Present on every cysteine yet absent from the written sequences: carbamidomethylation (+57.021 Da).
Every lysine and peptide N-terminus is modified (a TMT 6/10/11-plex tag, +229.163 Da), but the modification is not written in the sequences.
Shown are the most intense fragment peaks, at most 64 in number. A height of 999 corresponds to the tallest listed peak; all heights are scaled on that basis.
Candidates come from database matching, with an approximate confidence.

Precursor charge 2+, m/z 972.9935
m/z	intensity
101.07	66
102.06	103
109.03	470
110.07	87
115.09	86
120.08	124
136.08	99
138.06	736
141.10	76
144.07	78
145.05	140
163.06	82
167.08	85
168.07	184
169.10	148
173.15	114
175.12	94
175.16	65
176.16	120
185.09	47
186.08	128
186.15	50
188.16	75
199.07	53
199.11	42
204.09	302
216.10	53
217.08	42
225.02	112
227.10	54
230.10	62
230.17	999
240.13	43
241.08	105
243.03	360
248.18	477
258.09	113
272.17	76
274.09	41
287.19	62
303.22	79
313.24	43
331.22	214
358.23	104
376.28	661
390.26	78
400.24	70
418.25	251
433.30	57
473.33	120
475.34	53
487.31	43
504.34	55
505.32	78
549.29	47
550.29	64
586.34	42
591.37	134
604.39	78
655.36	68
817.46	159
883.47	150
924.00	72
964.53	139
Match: TSPAS[Phospho]LDFPESQK, 98%
Elemental formula: C77[13C]8H136N17[15N]2O30P
Theoretical neutral mass: 1943.9647 Da
Precursor error: +4.0 ppm
Share of listed intensity explained: 38%
Protein match: Chromosome alignment-maintaining phosphoprotein 1 (CHAMP1, Q96JM3)
Organism: Homo sapiens
Neutral mass: 1943.972 Da
Residues the ladder does not order: P3-A4, S5-D7, P9-E10
Marked peaks: [(376.28, "y1"), (504.34, "y2"), (591.37, "y3"), (817.46, "y5"), (964.53, "y6"), (331.22, "b1"), (418.25, "b2"), (586.34, "b4"), (400.24, "b2-H2O"), (655.36, "b5-H3PO4"), (883.47, "b7-H3PO4"), (303.22, "a1"), (390.26, "a2"), (487.31, "a3"), (924.00, "p-H3PO4++"), (101.07, "imm Q"), (102.06, "imm E"), (120.08, "imm F"), (230.17, "cleaved tag")]

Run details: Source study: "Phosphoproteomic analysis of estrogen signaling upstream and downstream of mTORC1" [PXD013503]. The sample was prepared from Homo sapiens. Sample details: strain: MCF-7; material: cells; mixed conditions: estrogen; estrogen plus rapamycin. Mass spectrometer: Q Exactive.